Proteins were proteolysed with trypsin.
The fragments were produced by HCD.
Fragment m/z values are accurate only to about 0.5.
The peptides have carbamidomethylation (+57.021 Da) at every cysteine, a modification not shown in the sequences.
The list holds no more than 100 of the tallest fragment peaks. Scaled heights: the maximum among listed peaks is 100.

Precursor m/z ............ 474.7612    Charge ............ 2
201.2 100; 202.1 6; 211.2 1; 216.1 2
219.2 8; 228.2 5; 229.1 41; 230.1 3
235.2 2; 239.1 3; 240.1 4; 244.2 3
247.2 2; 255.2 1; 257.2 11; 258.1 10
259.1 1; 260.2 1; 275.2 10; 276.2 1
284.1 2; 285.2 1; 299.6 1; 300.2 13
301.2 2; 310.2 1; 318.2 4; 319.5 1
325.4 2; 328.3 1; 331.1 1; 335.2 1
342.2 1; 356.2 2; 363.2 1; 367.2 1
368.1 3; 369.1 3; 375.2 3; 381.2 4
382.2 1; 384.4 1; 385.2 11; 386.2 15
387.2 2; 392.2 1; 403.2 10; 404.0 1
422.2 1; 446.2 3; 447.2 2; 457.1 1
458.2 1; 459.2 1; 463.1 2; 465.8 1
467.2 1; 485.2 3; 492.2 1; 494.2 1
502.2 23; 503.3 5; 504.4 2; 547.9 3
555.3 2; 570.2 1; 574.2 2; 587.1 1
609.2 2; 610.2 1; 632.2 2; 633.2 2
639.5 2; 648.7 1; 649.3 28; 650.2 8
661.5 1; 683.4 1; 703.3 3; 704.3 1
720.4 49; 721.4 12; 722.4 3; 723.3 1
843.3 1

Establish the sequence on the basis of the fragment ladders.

Precursor m/z = 474.7612, charge = 2+, neutral mass = 947.508 Da.

Starting from water plus a proton (19.018), the y series reads from the C-terminus:
y2 275.2: +256.2 = tentatively K/Q + K/Q
y3 403.2: +128.0 = K/Q
y4 502.2: +99.0 = V
y5 649.3: +147.1 = F
y6 720.4: +71.1 = A
Between the last y ion and the whole peptide (MH+): 228.1 = perhaps D + L/I, or E + V, or M + P, or N + N (order unknown)

b series, read from the N-terminus, beginning at a proton (1.007):
b2 229.1: +228.1 = perhaps D + L/I, or E + V, or M + P, or N + N (order unknown)
b3 300.2: +71.1 = A
b4 447.2: +147.0 = F

Putting the steps together: [228.1 Da]AFV(K/Q)[256.2 Da]. This is not a full sequence.

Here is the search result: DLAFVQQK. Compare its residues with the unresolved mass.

Gap 228.1 -> DL (228.111)
Gap 256.2 -> QK (256.154)
Whole peptide: calculated 947.508 Da, measured 947.508.

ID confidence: 99%
Identified fragments: a2 (201.2) | b2 (229.1) | y2-H2O (257.2) | y2 (275.2) | b3 (300.2) | y3-H2O (385.2) | y3-NH3 (386.2) | y3-NH3 M+1 (387.2) | y3 (403.2) | y3 M+1 (404.0) | b4 (447.2) | y4-NH3 (485.2) | y4 (502.2) | y4 M+1 (503.3) | y5 (649.3) | y5 M+1 (650.2) | y6-NH3 (703.3) | y6-NH3 M+1 (704.3) | y6 (720.4) | y6 M+1 (721.4)